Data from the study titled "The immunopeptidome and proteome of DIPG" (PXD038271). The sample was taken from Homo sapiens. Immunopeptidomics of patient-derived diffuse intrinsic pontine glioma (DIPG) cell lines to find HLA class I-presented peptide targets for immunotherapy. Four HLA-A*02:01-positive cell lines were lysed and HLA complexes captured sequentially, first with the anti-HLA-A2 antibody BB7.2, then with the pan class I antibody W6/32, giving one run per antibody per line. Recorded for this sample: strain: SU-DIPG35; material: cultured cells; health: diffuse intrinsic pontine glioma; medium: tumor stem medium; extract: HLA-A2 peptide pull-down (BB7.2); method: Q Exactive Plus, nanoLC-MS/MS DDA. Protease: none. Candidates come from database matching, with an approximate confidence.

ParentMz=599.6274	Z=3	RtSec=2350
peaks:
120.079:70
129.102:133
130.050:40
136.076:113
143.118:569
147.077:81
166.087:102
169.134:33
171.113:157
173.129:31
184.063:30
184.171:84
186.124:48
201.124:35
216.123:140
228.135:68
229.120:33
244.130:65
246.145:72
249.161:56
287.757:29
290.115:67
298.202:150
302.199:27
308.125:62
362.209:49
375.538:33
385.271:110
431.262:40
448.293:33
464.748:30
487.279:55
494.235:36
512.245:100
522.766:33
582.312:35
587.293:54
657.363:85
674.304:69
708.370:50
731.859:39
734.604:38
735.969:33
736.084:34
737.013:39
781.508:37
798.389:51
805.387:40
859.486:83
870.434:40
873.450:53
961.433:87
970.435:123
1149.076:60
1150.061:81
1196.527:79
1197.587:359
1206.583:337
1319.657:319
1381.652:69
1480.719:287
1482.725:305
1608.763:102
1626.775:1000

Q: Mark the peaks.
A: {"y1-NH3": 130.050, "Imm-Y": 136.076, "a2": 143.118, "y1": 147.077, "b2": 171.113, "internal GK": 186.124, "b3": 228.135, "y2-NH3": 229.120, "internal VGS": 244.130, "y2": 246.145, "internal GSY-H2O": 290.115, "internal GSY": 308.125, "y4": 431.262, "y8++": 464.748, "y6": 657.363, "y14-NH3++": 805.387, "y10": 1206.583, "y11": 1319.657, "y12": 1482.725, "y14-H2O": 1608.763, "y14": 1626.775}

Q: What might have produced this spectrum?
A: AVGSYIYDRDPEGKVQ (confidence 99%)

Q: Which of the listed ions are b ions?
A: b2 and b3.

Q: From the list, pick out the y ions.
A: y1, y2, y4, y6, y8, y10, y11, y12 and y14.